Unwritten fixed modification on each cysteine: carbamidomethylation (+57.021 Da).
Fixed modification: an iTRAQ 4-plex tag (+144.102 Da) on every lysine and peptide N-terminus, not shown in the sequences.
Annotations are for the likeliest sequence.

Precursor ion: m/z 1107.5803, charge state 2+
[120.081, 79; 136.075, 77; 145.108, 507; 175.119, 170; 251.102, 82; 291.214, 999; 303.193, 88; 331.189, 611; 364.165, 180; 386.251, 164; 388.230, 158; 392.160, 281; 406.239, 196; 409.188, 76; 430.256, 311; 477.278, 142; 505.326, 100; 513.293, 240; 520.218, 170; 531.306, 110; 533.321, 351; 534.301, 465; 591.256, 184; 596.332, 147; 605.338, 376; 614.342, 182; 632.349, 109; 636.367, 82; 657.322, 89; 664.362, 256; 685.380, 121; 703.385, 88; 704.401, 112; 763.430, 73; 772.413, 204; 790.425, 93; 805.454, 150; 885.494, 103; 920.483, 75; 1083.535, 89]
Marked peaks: y1 291.214, b1 331.189, intact tag 145.108, y4 534.301, y5 605.338, b2 430.256, b3-H2O 513.293, b6-H2O 772.413, y2 406.239, b4-H2O 614.342, y2-H2O 388.230, y7 805.454, y3 477.278, b5-H2O 685.380, y6 704.401, b3 531.306, b4 632.349, b7-H2O 885.494, b6 790.425, y9 1083.535, b5 703.385, a1 303.193, immonium Y 136.075, y8 920.483
Top candidate: WVTTASLLDYDTVAGADK
Est. probability: 99%
Lower-ranked matches: nothing close
Elemental formula: C94[13C]6H156N22[15N]2O32
Cleavages seen: 15 of 17
Taxon: Mus musculus

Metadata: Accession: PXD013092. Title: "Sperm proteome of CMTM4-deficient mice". Species sampled: Mus musculus. Experimental condition: material: sperm; itraq mix: Cmtm4 knockout and wild type. Protein digestion was performed with trypsin. Recorded on Q Exactive.